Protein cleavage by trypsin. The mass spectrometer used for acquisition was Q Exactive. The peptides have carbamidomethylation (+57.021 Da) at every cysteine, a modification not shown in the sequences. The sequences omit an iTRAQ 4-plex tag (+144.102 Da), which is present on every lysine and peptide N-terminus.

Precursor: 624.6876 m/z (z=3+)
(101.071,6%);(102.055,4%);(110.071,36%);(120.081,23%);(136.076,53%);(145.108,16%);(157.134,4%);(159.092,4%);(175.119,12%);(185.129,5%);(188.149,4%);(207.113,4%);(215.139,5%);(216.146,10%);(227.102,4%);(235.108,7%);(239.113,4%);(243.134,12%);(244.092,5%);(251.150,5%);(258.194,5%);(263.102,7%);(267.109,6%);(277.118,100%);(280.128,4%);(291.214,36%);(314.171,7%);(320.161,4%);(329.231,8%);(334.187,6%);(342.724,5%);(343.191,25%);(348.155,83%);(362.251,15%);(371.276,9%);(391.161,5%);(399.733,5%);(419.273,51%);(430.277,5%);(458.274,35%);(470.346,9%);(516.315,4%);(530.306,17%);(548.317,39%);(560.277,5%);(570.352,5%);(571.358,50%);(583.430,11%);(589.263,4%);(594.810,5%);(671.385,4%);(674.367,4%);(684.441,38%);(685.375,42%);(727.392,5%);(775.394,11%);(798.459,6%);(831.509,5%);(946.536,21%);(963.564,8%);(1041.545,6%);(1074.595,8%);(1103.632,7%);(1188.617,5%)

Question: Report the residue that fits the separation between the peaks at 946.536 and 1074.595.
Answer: The two peaks differ by 128.059; this matches glutamine (Q), residue mass 128.059.

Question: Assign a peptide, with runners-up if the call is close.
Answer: ALELLFDQLHEGAK
Estimated probability: 99%

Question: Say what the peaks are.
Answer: [(419.273, "y3"), (571.358, "b4"), (685.375, "y5"), (548.317, "y4"), (684.441, "b5"), (291.214, "y1"), (110.071, "H immonium"), (458.274, "b3"), (343.191, "y5 2+"), (120.081, "F immonium"), (946.536, "b7"), (530.306, "y4-H2O"), (145.108, "tag ion"), (362.251, "y2"), (243.134, "int LE"), (216.146, "b1"), (329.231, "b2"), (1074.595, "b8"), (263.102, "int FD"), (235.108, "int FD-CO"), (798.459, "y6"), (1041.545, "y8"), (334.187, "y5-H2O 2+"), (267.109, "int HE"), (101.071, "Q immonium"), (430.277, "a3"), (215.139, "int LE-CO"), (391.161, "int FDQ"), (244.092, "int DQ"), (594.810, "y9 2+"), (831.509, "b6"), (251.150, "int LH"), (1188.617, "y9"), (727.392, "b11 2+"), (399.733, "y6 2+"), (102.055, "E immonium"), (239.113, "int HE-CO"), (188.149, "a1")]

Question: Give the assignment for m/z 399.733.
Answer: The peak at m/z 399.733 is y6 2+: the last 6 residues (LHEGAK), charge 2+.

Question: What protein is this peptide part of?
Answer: Protein-L-isoaspartate(D-aspartate) O-methyltransferase (Pcmt1, P23506), residues 68 to 81.

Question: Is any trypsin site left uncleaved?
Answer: No site was missed.